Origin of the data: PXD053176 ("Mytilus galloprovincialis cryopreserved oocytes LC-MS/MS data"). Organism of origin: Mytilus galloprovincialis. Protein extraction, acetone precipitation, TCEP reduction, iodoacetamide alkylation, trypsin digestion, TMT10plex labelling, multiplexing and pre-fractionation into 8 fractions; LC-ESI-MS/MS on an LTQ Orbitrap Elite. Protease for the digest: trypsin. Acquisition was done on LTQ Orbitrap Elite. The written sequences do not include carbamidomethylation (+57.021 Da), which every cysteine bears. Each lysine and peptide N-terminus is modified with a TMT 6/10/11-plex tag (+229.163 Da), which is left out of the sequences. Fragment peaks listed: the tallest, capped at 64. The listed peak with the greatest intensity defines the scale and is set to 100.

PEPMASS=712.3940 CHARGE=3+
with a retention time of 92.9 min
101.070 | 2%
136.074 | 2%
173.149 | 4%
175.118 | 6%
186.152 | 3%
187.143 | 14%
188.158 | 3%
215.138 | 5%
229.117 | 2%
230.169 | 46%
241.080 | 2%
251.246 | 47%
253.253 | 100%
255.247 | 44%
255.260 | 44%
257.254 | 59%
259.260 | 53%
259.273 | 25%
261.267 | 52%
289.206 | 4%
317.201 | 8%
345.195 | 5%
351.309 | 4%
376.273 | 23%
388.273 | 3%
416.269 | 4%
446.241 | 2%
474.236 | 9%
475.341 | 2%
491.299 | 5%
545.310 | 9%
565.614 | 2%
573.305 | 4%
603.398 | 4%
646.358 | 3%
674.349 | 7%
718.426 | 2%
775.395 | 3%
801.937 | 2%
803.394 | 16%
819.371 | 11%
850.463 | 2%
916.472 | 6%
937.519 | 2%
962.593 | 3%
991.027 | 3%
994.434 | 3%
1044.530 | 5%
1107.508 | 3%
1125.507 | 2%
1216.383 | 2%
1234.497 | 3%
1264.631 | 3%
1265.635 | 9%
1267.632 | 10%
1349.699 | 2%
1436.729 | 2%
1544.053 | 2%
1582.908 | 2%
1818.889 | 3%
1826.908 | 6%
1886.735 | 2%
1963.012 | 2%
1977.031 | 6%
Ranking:
1. SVEEEIQENKDK | highly likely
Mods: only the fixed ones | Chemical formula: C83[13C]12H158N19[15N]3O32 | Calculated mass: 2134.1726 Da | Precursor mass error: -5.8 ppm | Explained intensity: 20% | Cleavages seen: 10 of 11 | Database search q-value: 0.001 | Source protein: Structural maintenance of chromosome 4 (MGAL_10B012263, A0A8B6ED05) | Location: 780-791 | Protein's organism: Mytilus galloprovincialis | Measured neutral mass: 2134.160 Da | Residues whose order the peaks leave open: N9-K10
Annotated peaks: 376.273 [y1], 491.299 [y2], 962.593 [y4], 317.201 [b1], 416.269 [b2], 545.310 [b3], 674.349 [b4], 803.394 [b5], 916.472 [b6], 1044.530 [b7], 289.206 [a1], 388.273 [a2], 646.358 [a4], 775.395 [a5], 101.070 [Imm-Q], 230.169 [tag ion]